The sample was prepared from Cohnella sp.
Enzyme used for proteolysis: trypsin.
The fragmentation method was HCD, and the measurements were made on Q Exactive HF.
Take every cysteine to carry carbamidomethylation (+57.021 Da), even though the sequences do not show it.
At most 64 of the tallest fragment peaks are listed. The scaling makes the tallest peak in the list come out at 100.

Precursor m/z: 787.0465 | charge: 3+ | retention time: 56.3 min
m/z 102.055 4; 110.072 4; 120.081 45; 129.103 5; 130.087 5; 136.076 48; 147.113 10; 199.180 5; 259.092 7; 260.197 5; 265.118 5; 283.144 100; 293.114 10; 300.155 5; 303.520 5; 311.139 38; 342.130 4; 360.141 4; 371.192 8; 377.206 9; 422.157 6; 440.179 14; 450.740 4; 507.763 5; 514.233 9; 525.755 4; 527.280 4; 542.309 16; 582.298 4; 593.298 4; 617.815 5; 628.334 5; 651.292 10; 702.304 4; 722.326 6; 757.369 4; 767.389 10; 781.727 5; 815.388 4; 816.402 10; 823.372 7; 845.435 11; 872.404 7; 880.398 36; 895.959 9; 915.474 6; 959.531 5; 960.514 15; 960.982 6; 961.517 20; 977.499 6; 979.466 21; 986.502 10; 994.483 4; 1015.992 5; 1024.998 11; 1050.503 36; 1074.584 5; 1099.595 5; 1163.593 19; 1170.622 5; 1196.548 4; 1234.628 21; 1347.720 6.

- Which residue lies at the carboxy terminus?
  Lysine, K.

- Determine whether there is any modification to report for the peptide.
  Yes, the following: oxidation on M20.

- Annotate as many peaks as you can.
  102.055: E immonium; 110.072: H immonium; 120.081: F immonium; 129.103: y1-H2O; 130.087: y1-NH3; 136.076: Y immonium; 147.113: y1; 259.092: EE internal; 265.118: YE-CO internal; 283.144: a2; 293.114: YE internal; 300.155: DAL internal; 311.139: b2; 342.130: EET-H2O internal; 360.141: EET internal; 371.192: DALA internal; 422.157: YEE internal; 440.179: b3; 514.233: y4; 525.755: y10++; 582.298: y11++; 617.815: y12++; 651.292: y5; 722.326: y6; 767.389: y15++; 816.402: y8-CH4SO; 823.372: y7; 845.435: y17++; 880.398: y8; 895.959: y18++; 915.474: y9-CH4SO; 979.466: y9; 986.502: y10-CH4SO; 1015.992: y20-H2O++; 1024.998: y20++; 1050.503: y10; 1099.595: y11-CH4SO; 1163.593: y11; 1170.622: y12-CH4SO; 1196.548: b11; 1234.628: y12; 1347.720: y13

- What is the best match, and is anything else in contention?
  FYEETGVDALAIAVGTAHGM[+15.9949]YK
How sure: firm, 99%
Lower-ranked matches: n/a

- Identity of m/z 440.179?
  m/z: 440.179 | Ion: b3 | Description: the first 3 residues (FYE), charge 1+

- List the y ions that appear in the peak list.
  y1, y4, y5, y6, y7, y8, y9, y10, y11, y12, y13, y15, y17, y18 and y20.

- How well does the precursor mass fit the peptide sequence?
  m/z (calc) = 787.0473; error = -1.1 ppm.